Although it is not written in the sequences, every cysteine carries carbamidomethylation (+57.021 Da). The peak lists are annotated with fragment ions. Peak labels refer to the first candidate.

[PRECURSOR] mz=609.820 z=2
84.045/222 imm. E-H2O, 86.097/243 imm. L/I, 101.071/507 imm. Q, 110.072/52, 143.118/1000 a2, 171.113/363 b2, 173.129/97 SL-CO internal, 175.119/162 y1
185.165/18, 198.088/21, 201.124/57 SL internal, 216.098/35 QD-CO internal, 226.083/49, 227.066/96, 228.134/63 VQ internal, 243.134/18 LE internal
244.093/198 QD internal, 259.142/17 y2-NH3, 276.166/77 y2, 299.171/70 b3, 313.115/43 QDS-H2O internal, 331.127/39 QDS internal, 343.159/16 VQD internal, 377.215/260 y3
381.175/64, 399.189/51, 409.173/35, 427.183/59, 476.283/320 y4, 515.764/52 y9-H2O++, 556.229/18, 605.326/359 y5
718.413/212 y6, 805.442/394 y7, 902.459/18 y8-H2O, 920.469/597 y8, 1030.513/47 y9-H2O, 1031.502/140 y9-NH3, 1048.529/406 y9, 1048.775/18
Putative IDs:
#1 AVQDSLEVTTR (prob. 0.99)
Mods: none
Monoisotopic mass: 1217.6252 Da
Measured neutral mass: 1217.625 Da

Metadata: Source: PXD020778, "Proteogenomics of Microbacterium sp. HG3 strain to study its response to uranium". The sample was sourced from Microbacterium sp. Conditions of this sample: strain: HG3. Proteins were subjected to digestion with trypsin. For these measurements the instrument was Q Exactive HF.